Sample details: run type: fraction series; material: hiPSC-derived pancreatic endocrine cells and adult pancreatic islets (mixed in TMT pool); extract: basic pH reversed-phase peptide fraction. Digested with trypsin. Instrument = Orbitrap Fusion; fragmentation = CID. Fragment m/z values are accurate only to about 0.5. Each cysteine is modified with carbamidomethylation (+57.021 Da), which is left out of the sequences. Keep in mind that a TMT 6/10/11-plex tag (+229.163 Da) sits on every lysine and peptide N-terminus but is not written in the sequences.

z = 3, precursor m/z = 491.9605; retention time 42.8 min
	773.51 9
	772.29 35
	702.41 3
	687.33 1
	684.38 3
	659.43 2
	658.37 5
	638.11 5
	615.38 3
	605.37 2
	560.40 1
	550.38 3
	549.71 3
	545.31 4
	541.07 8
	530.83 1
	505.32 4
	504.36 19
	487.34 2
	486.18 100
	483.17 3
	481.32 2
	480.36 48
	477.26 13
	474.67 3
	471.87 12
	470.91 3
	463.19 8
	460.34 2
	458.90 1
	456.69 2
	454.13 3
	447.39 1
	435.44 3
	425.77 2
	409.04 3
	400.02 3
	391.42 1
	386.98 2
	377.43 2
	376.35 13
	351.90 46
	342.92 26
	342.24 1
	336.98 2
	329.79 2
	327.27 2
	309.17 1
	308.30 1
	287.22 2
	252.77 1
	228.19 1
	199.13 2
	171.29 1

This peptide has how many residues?
9 residues in total.

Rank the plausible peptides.
SVELNPTQK
Posterior probability: 0.99
Lower-ranked matches: none

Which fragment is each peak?
351.90: y4(2+); 772.29: b5; 342.92: y4-H2O(2+); 504.36: y2; 477.26: b7-H2O(2+) or b7-NH3(2+); 376.35: y1; 658.37: b4; 545.31: b3; 505.32: y2 13C; 702.41: y4; 435.44: b6(2+); 684.38: y4-H2O; 549.71: b8(2+); 377.43: y1 13C; 659.43: b4 13C

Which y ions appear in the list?
y1, y2 and y4.

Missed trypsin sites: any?
There are none.

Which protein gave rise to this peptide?
RanBP2-like and GRIP domain-containing protein 3 (RGPD3, A6NKT7), residues 86 to 94 (other genes whose proteins hold it: 4).

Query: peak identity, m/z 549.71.
m/z 549.71 is due to b8(2+), that is, the first 8 residues (SVELNPTQ), charge 2+.